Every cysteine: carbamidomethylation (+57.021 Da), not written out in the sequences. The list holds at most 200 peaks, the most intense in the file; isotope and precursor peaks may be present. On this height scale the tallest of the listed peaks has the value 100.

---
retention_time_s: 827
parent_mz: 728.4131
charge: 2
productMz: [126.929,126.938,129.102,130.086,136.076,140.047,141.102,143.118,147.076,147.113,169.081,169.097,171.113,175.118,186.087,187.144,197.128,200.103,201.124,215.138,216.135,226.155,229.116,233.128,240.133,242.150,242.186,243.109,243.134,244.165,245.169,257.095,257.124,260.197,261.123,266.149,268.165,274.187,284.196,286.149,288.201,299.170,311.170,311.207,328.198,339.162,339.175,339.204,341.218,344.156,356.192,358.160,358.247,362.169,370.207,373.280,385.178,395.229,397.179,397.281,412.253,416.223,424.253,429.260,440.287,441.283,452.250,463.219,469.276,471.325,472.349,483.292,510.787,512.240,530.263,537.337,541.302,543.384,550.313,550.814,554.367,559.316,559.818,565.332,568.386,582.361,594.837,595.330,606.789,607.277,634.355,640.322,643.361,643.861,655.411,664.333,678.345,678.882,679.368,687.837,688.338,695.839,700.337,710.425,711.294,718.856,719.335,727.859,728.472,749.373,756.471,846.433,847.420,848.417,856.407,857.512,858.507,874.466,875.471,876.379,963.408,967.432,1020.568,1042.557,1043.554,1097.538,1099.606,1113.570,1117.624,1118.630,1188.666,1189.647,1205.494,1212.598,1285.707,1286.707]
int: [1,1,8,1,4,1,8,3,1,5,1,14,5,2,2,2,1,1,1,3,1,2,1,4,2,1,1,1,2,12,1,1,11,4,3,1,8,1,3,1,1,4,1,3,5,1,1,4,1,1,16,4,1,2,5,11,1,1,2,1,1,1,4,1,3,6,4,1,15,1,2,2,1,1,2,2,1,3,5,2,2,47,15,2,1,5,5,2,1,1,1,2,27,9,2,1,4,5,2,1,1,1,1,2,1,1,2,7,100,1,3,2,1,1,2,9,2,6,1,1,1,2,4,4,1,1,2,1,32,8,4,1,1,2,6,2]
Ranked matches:
- VAPAPYTTSKPVPK, probability 0.99
Bonds covered: 12 of 13; Neutral mass: 1454.812 Da; Stretches of unproven order: P11-V12
Annotation:
559.316: y10++
1117.624: y10
643.361: y12++
559.818: y10++ isotope
169.097: AP internal
244.165: y2
643.861: y12++ isotope
857.512: y8
1118.630: y10 isotope
129.102: y1-H2O
268.165: b3
141.102: AP-CO internal
1285.707: y12
171.113: b2
147.113: y1
594.837: y11++
678.882: y13++
550.313: y10-H2O++
233.128: PY-CO internal
1188.666: y11
339.204: b4
678.345: PYTTSK internal
136.076: immonium Y
1020.568: y9
756.471: y7
143.118: a2
440.287: y4
261.123: PY internal
311.207: a4
655.411: y6
240.133: APA internal
226.155: y2-H2O
550.814: y10-H2O++ isotope
362.169: PYT internal
1286.707: y12 isotope
530.263: PAPYT internal
1099.606: y10-H2O
412.253: SKPV internal
130.086: y1-NH3
634.355: y12-H2O++
510.787: y9++
463.219: PYTT internal
245.169: y2 isotope
568.386: y5
266.149: PAP internal
197.128: PV internal
429.260: y8++
216.135: SK internal

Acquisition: The digest was prepared with trypsin. Fragmented by HCD.